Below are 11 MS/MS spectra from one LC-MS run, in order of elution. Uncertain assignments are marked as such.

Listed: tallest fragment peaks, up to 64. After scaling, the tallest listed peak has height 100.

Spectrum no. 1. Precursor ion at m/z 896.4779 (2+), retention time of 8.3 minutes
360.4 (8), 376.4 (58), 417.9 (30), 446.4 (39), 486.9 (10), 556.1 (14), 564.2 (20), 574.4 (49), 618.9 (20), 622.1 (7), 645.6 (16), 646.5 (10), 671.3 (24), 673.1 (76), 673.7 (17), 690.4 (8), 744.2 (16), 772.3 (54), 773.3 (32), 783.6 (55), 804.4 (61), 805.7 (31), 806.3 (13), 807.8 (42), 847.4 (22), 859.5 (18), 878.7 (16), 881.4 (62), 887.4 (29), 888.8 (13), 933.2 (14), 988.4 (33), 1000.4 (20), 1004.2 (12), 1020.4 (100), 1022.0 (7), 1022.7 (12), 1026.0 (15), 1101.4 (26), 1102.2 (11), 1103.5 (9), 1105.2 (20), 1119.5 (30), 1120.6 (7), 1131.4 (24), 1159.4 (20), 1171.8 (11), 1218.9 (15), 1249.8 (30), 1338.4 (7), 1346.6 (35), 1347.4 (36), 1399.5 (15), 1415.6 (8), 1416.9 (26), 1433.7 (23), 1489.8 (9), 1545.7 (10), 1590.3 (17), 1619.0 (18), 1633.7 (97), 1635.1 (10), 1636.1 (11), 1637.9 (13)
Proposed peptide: [TMT6plex]-ESQVVSENGQEK[TMT6plex]
How sure: 99%
Fragment assignments:
y1 376.4
b2 446.4
b3-H2O 556.1
b3 574.4
b4 673.1
y4 690.4
b5 772.3
b5 M+1 773.3
y5 804.4
b6 859.5
precursor-H2O²⁺ 887.4
y6 933.2
b7 988.4
y7 1020.4
y8 1119.5
y8 M+1 1120.6
b9 1159.4
y10 1346.6
b11-NH3 1399.5
y11-H2O 1415.6
y11 1433.7

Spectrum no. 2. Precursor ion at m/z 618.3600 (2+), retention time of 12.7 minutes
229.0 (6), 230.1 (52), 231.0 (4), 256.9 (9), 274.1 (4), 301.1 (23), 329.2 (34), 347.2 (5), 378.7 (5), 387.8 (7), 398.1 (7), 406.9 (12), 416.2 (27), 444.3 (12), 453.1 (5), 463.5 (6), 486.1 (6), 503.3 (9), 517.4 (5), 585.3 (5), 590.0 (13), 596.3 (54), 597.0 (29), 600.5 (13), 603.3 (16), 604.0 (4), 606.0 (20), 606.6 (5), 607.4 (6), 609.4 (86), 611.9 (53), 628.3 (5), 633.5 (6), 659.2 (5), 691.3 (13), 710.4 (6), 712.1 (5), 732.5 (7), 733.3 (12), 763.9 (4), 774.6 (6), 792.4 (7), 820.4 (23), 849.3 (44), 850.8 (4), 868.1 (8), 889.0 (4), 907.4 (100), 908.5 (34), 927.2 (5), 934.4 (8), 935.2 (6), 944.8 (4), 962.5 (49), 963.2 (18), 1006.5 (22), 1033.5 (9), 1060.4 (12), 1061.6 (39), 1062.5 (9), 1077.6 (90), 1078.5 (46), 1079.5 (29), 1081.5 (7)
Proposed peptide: [TMT6plex]-VSSSTTGLVR
How sure: 99%
Fragment assignments:
y2 274.1
a1 301.1
b1 329.2
b2-H2O 398.1
b2 416.2
y4 444.3
b3 503.3
precursor-H2O²⁺ 609.4
y6-H2O 628.3
b5 691.3
y7 733.3
b6 792.4
y8 820.4
b7 849.3
y9 907.4
y9 M+1 908.5
b8 962.5
b9 1061.6
b9 M+1 1062.5

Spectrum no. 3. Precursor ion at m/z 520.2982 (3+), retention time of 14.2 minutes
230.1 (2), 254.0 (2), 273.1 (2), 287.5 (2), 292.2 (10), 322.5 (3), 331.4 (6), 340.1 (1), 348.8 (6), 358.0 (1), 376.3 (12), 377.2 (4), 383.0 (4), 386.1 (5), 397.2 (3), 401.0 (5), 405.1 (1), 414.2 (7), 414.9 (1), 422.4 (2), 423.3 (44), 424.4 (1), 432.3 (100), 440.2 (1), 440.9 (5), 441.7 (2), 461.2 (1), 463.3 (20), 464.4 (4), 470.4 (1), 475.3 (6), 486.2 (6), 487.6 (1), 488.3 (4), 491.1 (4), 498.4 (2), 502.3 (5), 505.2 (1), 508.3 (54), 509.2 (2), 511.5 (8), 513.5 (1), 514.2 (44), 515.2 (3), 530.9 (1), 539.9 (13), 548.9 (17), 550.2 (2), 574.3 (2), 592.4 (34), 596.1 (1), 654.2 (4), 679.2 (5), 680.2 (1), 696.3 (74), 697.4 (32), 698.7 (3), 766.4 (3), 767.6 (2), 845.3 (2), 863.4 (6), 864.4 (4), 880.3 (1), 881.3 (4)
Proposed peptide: [TMT6plex]-AGAGPLPSSESK[TMT6plex]
How sure: 99%
Fragment assignments:
a1 273.1
b5²⁺ 292.2
b6²⁺ 348.8
y1 376.3
y1 M+1 377.2
b7²⁺ 397.2
y6-H2O²⁺ 423.3
y6²⁺ 432.3
b8²⁺ 440.9
y2 463.3
y2 M+1 464.4
b4 486.2
precursor-H2O³⁺ 514.2
b10-H2O²⁺ 539.9
b10²⁺ 548.9
y3-H2O 574.3
y3 or b11²⁺ 592.4
b6 696.3
b6 M+1 697.4
y5 766.4
y6 863.4
y6 M+1 864.4

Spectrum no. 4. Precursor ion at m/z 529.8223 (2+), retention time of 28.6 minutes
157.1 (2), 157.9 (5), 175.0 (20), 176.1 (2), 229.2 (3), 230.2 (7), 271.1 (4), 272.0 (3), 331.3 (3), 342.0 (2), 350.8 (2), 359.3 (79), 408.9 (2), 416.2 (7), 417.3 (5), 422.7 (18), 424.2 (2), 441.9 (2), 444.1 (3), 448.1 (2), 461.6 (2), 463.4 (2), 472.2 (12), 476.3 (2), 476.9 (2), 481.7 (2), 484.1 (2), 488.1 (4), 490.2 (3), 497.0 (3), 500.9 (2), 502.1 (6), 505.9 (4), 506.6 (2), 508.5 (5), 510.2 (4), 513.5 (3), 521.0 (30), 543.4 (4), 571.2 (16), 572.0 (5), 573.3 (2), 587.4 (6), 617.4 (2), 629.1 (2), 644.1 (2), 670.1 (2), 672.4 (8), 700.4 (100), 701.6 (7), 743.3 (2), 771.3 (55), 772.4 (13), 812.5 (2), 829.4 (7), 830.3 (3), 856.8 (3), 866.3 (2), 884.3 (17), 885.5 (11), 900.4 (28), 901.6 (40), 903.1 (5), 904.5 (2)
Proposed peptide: [TMT6plex]-ELVEALR
How sure: 80%
Other possibilities: [TMT6plex]-IVEEALR (20%)
Fragment assignments, taking the likeliest candidate:
y1 175.0
y2-NH3 271.1
a1 331.3
y3 or b1 359.3
a2 444.1
b2 472.2
y4 488.1
precursor-H2O²⁺ 521.0
a3 543.4
b3 571.2
b3 M+1 572.0
y5 587.4
a4 672.4
y6 700.4
y6 M+1 701.6
b5 771.3
b5 M+1 772.4
b6 884.3
b6 M+1 885.5

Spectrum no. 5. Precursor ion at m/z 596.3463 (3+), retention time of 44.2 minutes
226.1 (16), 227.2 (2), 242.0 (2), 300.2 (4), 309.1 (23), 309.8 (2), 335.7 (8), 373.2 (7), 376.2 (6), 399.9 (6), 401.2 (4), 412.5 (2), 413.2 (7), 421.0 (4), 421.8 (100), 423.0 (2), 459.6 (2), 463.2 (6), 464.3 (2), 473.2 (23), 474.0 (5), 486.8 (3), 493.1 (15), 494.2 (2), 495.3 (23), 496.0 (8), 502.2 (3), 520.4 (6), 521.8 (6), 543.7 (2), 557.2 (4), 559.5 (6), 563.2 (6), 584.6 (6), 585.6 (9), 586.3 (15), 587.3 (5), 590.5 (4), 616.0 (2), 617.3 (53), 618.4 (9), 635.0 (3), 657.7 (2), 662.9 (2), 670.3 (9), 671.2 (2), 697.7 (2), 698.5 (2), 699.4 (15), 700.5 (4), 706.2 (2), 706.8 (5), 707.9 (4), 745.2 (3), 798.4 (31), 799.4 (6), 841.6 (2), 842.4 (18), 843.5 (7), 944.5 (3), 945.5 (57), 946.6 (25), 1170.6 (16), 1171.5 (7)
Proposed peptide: [TMT6plex]-NNVLQFPQPGSK[TMT6plex]
How sure: 99%
Fragment assignments:
y4²⁺ 309.1
b4²⁺ 335.7
y5²⁺ 373.2
y1 376.2
y6²⁺ 421.8
y2 463.2
y2 M+1 464.3
b6²⁺ 473.2
y7²⁺ 495.3
y3-H2O 502.2
y3 520.4
b7²⁺ 521.8
b3 557.2
y8²⁺ 559.5
b8²⁺ 586.3
y4 617.3
y4 M+1 618.4
b10²⁺ 662.9
b4 670.3
b4 M+1 671.2
b5 798.4
b5 M+1 799.4
y6 842.4
y6 M+1 843.5
b6 945.5
b6 M+1 946.6
b8 1170.6
b8 M+1 1171.5

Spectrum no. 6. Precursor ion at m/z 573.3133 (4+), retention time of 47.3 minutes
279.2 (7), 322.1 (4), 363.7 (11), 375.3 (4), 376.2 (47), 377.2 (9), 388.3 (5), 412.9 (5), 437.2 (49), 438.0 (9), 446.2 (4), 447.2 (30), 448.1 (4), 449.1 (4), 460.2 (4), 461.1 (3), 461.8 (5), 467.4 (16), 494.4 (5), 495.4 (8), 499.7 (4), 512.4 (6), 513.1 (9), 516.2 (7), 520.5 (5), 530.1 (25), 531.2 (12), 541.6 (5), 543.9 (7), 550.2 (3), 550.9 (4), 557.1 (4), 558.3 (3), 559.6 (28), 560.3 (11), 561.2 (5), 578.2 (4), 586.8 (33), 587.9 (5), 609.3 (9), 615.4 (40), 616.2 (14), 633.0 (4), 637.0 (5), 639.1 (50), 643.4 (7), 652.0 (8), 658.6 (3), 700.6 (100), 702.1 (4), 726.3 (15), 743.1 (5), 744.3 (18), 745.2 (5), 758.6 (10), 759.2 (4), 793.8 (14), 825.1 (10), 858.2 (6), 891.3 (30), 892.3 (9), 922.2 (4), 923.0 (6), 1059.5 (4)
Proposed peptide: [TMT6plex]-EQGVTFPAIGSQAAEQAK[TMT6plex]
How sure: 99%
Fragment assignments:
y1 376.2
y1 M+1 377.2
y2 447.2
y2 M+1 448.1
a3 516.2
y9²⁺ 559.6
b9²⁺ 586.8
b10²⁺ 615.4
y11²⁺ 652.0
y12²⁺ 700.6
b5-H2O 726.3
b5 744.3
b5 M+1 745.2
b13²⁺ 758.6
b14²⁺ 793.8
b6 891.3
b6 M+1 892.3
b8 1059.5

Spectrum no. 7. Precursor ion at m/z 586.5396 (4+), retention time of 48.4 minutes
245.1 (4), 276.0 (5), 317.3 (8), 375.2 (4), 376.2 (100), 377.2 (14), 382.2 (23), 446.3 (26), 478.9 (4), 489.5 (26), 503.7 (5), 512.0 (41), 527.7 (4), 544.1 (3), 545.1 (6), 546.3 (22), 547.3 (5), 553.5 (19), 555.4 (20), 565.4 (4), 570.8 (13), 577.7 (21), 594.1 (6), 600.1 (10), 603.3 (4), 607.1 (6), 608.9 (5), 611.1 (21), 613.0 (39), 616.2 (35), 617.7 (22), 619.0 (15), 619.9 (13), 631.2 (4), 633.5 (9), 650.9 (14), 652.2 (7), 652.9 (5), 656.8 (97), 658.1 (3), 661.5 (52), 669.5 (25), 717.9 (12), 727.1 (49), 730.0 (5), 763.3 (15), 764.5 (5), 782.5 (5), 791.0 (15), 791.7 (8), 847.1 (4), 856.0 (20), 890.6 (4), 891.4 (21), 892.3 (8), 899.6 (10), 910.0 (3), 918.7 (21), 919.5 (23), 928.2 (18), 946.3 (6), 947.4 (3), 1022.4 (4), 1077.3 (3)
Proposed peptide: [TMT6plex]-GEEAFQMSEVDEESGLK[TMT6plex]
How sure: 99%
Fragment assignments:
y2²⁺ 245.1
y4²⁺ 317.3
y1 376.2
y1 M+1 377.2
b5²⁺ or y5²⁺ 382.2
y6²⁺ or b6²⁺ 446.3
y7²⁺ 503.7
b7²⁺ 512.0
b3 545.1
y3 546.3
y3 M+1 547.3
y8²⁺ 553.5
b8²⁺ 555.4
b4 616.2
y9²⁺ 617.7
y4 633.5
y10²⁺ 661.5
b10²⁺ 669.5
b11-H2O²⁺ or y11-H2O²⁺ 717.9
y11²⁺ or b11²⁺ 727.1
b5 763.3
y12²⁺ 791.0
b13²⁺ 856.0
b6 or y6 891.4
b14²⁺ or y14²⁺ 899.6
b15²⁺ 928.2
b7 1022.4

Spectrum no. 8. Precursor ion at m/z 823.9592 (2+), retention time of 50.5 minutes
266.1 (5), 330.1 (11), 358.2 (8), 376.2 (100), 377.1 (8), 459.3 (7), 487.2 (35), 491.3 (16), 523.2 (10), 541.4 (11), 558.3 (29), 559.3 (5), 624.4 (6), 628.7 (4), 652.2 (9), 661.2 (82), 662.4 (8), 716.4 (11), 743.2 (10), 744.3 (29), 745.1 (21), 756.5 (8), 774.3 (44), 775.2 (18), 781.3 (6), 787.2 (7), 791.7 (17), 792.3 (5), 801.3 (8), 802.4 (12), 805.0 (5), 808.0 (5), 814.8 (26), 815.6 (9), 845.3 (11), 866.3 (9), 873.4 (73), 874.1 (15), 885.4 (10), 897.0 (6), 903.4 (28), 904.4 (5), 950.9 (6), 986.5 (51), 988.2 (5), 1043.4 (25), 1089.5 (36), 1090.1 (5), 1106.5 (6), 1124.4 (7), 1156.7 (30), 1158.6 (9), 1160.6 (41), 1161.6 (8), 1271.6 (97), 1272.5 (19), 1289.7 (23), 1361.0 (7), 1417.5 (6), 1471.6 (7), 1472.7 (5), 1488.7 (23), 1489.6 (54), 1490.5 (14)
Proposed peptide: [TMT6plex]-GAEAWEIGIDK[TMT6plex]
How sure: 99%
Fragment assignments:
a2 330.1
y1 376.2
y1 M+1 377.1
a3 459.3
b3 487.2
y2 491.3
b4 558.3
b4 M+1 559.3
y4 661.2
y4 M+1 662.4
a5 716.4
b5 744.3
y5-H2O 756.5
y5 774.3
y5 M+1 775.2
precursor-H2O²⁺ 814.8
b6 873.4
y6-H2O 885.4
y6 903.4
y6 M+1 904.4
b7 986.5
b8 1043.4
y7 1089.5
b9 1156.7
y8 1160.6
y8 M+1 1161.6
b10 1271.6
b10 M+1 1272.5
y9 1289.7

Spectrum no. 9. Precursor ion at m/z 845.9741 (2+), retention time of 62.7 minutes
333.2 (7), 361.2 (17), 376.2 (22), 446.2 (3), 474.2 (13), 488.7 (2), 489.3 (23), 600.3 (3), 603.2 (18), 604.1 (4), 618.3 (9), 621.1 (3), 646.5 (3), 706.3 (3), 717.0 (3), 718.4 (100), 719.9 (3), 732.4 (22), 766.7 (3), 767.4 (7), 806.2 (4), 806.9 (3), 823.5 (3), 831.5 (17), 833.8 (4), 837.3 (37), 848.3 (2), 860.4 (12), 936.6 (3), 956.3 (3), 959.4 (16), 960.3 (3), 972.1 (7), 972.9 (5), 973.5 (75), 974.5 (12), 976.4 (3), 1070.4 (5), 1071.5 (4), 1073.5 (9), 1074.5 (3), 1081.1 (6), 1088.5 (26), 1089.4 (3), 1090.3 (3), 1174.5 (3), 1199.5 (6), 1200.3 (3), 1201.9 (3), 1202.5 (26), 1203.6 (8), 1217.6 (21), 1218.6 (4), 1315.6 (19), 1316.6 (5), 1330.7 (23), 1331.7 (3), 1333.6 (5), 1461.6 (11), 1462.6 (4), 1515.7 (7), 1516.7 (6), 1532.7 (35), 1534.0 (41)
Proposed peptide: [TMT6plex]-MIEDLQNELK[TMT6plex]
How sure: 99%
Fragment assignments:
a1 333.2
b1 361.2
y1 376.2
a2 446.2
b2 474.2
y2 489.3
b3 603.2
b3 M+1 604.1
y3 618.3
b4 718.4
y4 732.4
b5 831.5
precursor-H2O²⁺ 837.3
y5 860.4
b6 959.4
b6 M+1 960.3
y6 973.5
y6 M+1 974.5
b7 1073.5
b7 M+1 1074.5
y7 1088.5
y7 M+1 1089.4
y8-H2O 1199.5
y8-H2O M+1 1200.3
b8 1202.5
b8 M+1 1203.6
y8 1217.6
y8 M+1 1218.6
b9 1315.6
b9 M+1 1316.6
y9 1330.7
y9 M+1 1331.7

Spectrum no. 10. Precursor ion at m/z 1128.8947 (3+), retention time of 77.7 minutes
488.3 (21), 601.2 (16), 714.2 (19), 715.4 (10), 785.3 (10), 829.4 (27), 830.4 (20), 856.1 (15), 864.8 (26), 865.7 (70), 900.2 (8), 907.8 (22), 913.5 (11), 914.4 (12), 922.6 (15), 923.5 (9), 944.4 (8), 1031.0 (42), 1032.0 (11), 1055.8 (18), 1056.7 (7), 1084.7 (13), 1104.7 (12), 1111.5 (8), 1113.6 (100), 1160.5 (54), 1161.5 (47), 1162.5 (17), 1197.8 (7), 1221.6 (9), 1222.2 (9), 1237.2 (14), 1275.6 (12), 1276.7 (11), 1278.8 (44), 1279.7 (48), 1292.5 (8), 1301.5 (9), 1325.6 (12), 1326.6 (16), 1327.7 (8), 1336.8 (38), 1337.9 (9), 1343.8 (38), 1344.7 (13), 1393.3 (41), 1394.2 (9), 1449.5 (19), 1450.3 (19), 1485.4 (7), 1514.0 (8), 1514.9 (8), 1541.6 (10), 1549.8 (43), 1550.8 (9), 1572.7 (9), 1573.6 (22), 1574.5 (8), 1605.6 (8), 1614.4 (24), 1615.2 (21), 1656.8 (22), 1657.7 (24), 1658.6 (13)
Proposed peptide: [TMT6plex]-EELIAQGLLESEDRPAEDSEDEVLAELR
How sure: 99%
Fragment assignments:
y4 or b2 488.3
y5 or b3 601.2
b4 714.2
b4 M+1 715.4
b5 785.3
y7 829.4
y15²⁺ 864.8
b6 913.5
y16²⁺ 922.6
y8 944.4
y18²⁺ 1031.0
b17²⁺ 1055.8
y10 1160.5
y10 M+1 1161.5
b20²⁺ 1221.6
y11 1275.6
y11 M+1 1276.7
b21²⁺ 1278.8
b10 1325.6
y26²⁺ or b24²⁺ 1449.5
y27²⁺ 1514.0
y14 1572.7
b27²⁺ 1605.6
b13 1656.8
b13 M+1 1657.7

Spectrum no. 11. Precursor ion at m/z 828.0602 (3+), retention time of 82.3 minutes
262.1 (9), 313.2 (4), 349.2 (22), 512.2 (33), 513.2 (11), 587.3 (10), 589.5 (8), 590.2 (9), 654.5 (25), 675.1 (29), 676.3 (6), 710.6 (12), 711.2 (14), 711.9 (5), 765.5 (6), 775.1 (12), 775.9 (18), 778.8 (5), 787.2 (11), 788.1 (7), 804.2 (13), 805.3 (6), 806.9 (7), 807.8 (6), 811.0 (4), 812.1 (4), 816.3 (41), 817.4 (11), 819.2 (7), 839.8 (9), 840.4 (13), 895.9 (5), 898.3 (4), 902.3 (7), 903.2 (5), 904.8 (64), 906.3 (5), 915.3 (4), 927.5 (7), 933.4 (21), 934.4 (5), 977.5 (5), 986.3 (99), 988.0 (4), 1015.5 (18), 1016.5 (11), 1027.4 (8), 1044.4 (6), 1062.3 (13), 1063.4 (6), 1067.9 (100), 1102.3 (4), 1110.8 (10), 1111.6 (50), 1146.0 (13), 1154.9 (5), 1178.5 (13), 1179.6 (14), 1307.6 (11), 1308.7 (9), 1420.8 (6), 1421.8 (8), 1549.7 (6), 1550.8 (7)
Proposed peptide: [TMT6plex]-DEISIDLYELEEEYYSSR
How sure: 99%
Fragment assignments:
y2 262.1
y3 349.2
y4 512.2
y4 M+1 513.2
b3 587.3
b9²⁺ 654.5
y5 675.1
y5 M+1 676.3
b10²⁺ 711.2
b11²⁺ 775.1
b5 or y6-NH3 787.2
y6 804.2
y6 M+1 805.3
b6 902.3
b6 M+1 903.2
y14²⁺ or b13²⁺ 904.8
y7-H2O 915.3
y7 933.4
y7 M+1 934.4
b14²⁺ 986.3
b7 1015.5
b7 M+1 1016.5
y8-H2O 1044.4
y8 1062.3
y8 M+1 1063.4
b15²⁺ 1067.9
b16²⁺ 1110.8
b8 1178.5
b9 1307.6
b9 M+1 1308.7
b10 1420.8
b11 1549.7
b11 M+1 1550.8

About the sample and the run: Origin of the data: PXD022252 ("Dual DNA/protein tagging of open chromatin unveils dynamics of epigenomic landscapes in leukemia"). The sample under study is from Homo sapiens. The study introduces iDAPT, a combined transposase/peroxidase method that tags DNA and proteins at accessible chromatin, and uses iDAPT-MS to identify proteins bound to open chromatin. It was applied to human leukemia cell lines, including granulocytic differentiation of acute promyelocytic leukemia cells. Conditions are multiplexed by TMT labelling within each run. The sample: material: nuclear lysate; extract: streptavidin enrichment of biotin-tagged chromatin proteins. The proteins had been digested by trypsin. Acquired on LTQ Orbitrap with CID. Fragment tolerance: 0.5 m/z.